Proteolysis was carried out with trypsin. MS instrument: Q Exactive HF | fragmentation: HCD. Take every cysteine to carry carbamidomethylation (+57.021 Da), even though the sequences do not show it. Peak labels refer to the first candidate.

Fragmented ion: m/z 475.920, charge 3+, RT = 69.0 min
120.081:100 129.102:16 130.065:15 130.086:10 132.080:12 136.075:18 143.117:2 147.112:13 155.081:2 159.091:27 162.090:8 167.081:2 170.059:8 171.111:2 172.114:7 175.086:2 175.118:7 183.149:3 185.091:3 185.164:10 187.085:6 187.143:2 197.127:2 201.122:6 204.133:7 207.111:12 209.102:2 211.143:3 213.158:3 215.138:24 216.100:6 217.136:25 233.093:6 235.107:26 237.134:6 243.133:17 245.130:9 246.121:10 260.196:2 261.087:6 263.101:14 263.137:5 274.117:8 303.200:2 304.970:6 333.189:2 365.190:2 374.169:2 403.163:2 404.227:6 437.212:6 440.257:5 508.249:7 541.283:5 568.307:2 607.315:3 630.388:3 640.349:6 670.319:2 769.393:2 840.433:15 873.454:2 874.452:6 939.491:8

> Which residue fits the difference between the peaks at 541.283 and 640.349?
Peak-to-peak difference 99.066; matches valine (V), residue mass 99.068.

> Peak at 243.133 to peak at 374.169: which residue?
Subtraction gives 131.036, which matches the residue mass of methionine (M) (131.040).

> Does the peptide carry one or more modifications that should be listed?
No, none.

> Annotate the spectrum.
129.10 = y1-H2O, 130.09 = y1-NH3, 147.11 = y1, 159.09 = Imm-W, 215.14 = a2, 243.13 = b2, 333.19 = y2, 374.17 = b3, 404.23 = y3, 437.21 = internal AEVH, 541.28 = y4, 568.31 = b5-H2O, 640.35 = y5, 769.39 = y6, 840.43 = y7, 939.49 = y8

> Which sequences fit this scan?
#1 LEMLVAEVHAWK, probability 0.99

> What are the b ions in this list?
b2 and b3.

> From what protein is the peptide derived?
Lysine-specific demethylase 5B (Kdm5b, Q80Y84), residues 1059 to 1070.

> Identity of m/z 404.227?
m/z 404.227 = y3; the last 3 residues (AWK), charge 1+.